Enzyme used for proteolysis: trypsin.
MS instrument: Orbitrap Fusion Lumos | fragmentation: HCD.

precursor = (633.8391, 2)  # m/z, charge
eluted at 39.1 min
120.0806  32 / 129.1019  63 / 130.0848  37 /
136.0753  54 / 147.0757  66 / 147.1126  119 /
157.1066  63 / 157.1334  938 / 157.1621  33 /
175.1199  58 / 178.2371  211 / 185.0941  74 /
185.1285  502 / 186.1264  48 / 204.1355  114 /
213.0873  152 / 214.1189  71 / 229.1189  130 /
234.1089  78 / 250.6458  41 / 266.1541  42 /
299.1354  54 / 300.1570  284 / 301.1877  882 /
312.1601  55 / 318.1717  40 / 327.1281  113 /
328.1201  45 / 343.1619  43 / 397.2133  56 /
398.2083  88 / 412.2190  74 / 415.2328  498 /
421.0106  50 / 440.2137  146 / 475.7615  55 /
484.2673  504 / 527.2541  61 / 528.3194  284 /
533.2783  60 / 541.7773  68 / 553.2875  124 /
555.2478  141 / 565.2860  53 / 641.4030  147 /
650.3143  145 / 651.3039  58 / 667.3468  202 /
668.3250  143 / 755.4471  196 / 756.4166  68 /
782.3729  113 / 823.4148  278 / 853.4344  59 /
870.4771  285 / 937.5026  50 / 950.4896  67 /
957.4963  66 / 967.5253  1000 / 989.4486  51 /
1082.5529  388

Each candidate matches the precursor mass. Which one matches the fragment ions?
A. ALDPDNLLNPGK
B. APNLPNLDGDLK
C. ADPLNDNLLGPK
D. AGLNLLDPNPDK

ALDPDNLLNPGK, choice A.

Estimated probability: 99%
What each peak is: 967.5253 y9 | 157.1334 a2 | 301.1877 y3 | 484.2673 y9^2 | 185.1285 b2 | 415.2328 y4 | 1082.5529 y10 | 870.4771 y8 | 300.1570 b3 | 528.3194 y5 | 667.3468 PDNLLN internal | 755.4471 y7 | 213.0873 DP internal | 641.4030 y6 | 440.2137 PDNL internal | 229.1189 LD internal | 147.1126 y1 | 204.1355 y2 | 398.2083 y4-17 | 185.0941 DP-28 internal | 541.7773 y10^2 | 950.4896 y9-17 | 129.1019 y1-18 | 853.4344 y8-17 | 397.2133 b4 | 186.1264 y2-18 | 343.1619 DNL internal | 130.0848 y1-17